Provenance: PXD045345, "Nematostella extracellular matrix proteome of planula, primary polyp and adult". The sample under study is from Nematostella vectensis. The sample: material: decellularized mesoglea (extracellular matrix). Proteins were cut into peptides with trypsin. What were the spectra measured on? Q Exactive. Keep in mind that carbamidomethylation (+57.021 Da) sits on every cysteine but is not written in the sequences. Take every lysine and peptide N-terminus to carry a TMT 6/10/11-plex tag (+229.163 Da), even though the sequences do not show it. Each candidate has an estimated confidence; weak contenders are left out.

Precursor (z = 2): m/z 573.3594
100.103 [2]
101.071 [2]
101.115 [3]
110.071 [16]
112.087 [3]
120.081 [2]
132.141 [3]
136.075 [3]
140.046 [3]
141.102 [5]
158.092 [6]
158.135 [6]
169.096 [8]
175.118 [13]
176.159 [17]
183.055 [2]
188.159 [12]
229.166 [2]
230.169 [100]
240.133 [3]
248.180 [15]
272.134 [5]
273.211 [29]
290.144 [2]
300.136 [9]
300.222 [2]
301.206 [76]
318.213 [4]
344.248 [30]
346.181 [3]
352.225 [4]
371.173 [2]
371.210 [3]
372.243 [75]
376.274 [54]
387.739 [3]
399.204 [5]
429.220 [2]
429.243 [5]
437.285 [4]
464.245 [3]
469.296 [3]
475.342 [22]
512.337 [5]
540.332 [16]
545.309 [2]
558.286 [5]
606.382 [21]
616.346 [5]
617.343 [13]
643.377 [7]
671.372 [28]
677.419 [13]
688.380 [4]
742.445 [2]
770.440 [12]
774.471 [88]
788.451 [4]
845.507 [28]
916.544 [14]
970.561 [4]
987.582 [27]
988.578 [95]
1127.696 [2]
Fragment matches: 376.27 is y1 +K; 475.34 is y2 +V; 606.38 is y3 +M; 677.42 is y4 +A; 774.47 is y5 +P; 387.74 is y5^2; 845.51 is y6 +A; 301.21 is b1 +A; 372.24 is b2 +A; 469.30 is b3 +P; 540.33 is b4 +A; 671.37 is b5 +M; 770.44 is b6 +V; 273.21 is a1; 344.25 is a2; 512.34 is a4; 643.38 is a5; 742.45 is a6; 141.10 is internal AP-CO; 169.10 is internal AP; 240.13 is internal APA; 300.14 is internal PAM; 371.17 is internal APAM; 399.20 is internal PAMV; 230.17 is intact tag
Proposed sequence: AAPAMVK (prob. 99%)
Calculated mass: 1144.7044 Da
Precursor error: -0.1 ppm
Cleavages seen: 6 of 6
Stretches of unproven order: none